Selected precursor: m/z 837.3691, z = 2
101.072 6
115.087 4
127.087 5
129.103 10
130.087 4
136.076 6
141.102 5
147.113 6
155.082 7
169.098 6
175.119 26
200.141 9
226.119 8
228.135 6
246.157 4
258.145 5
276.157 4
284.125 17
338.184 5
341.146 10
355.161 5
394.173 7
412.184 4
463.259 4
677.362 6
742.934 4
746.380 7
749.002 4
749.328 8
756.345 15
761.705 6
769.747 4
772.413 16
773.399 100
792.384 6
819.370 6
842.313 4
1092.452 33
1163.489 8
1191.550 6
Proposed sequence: VAGPADAPMDSGAEEEK (90%)
Modifications: none | Chemical formula: C68H108N18O29S | Precursor error: -0.8 ppm | Share of listed intensity explained: 33% | Protein match: Histone-lysine N-methyltransferase, H3 lysine-79 specific (DOT1L, Q8TEK3) | Protein's organism: Homo sapiens | Precursor neutral mass: 1672.724 Da | Order taken from the database: V1-G3, P4-D6, P8-D10, S11-E15
Fragment assignments:
101.072 6 n/a
115.087 4 n/a
127.087 5 n/a
129.103 10 y1-18
130.087 4 y1-17
136.076 6 n/a
141.102 5 n/a
147.113 6 y1
155.082 7 n/a
169.098 6 n/a
175.119 26 n/a
200.141 9 a3
226.119 8 int. AGP
228.135 6 b3
246.157 4 n/a
258.145 5 y2-18
276.157 4 y2
284.125 17 int. PAD
338.184 5 n/a
341.146 10 int. GPAD
355.161 5 int. PADA
394.173 7 n/a
412.184 4 n/a
463.259 4 n/a
677.362 6 n/a
742.934 4 n/a
746.380 7 n/a
749.002 4 n/a
749.328 8 y7
756.345 15 n/a
761.705 6 n/a
769.747 4 n/a
772.413 16 n/a
773.399 100 n/a
792.384 6 n/a
819.370 6 n/a
842.313 4 n/a
1092.452 33 y10
1163.489 8 y11
1191.550 6 n/a

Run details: The origin of the sample is Homo sapiens. Conditions of this sample: strain: HCT116 RAD21-mAID-mClover OsTIR1; material: chromatin-bound protein immunoprecipitate. Protease: trypsin. Instrument for these spectra: Q Exactive. Fragments with a clear isotope pattern were recalculated as singly charged ions.